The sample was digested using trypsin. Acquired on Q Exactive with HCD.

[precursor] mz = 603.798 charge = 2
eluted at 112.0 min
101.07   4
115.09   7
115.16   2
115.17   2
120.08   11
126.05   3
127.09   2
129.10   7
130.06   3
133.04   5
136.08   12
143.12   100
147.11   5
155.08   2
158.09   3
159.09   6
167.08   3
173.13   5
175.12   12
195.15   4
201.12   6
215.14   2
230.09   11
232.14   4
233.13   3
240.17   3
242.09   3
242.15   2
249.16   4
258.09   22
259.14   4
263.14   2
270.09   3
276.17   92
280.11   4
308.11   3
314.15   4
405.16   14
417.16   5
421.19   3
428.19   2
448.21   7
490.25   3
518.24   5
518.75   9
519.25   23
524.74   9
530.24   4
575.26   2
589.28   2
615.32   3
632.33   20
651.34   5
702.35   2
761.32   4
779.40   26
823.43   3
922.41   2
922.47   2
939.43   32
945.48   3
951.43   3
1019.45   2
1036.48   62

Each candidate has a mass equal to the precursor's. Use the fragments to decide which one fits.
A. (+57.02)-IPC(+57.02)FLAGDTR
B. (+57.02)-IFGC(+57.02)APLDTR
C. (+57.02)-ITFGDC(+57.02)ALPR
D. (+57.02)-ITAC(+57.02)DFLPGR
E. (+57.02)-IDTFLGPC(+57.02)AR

A fits best. Match counts for b and y ions: 11 for A, 4 for B, 3 for C, 4 for D and 3 for E.

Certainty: fairly confident
Identified fragments:
120.08 → immonium F
133.04 → immonium C(cam)
143.12 → a(1)
158.09 → y(1)-NH3
175.12 → y(1)
230.09 → int PC(+57.02)-CO
240.17 → a(2)
242.15 → int LAG
258.09 → int PC(+57.02)
259.14 → y(2)-NH3
276.17 → y(2)
280.11 → int C(+57.02)F-CO
308.11 → int C(+57.02)F
405.16 → int PC(+57.02)F
421.19 → int C(+57.02)FL
428.19 → b(3)
448.21 → y(4)
518.24 → int PC(+57.02)FL
518.75 → y(9)++
519.25 → y(5)
575.26 → b(4)
589.28 → int PC(+57.02)FLA
632.33 → y(6)
779.40 → y(7)
922.41 → y(8)-NH3
939.43 → y(8)
1019.45 → y(9)-NH3
1036.48 → y(9)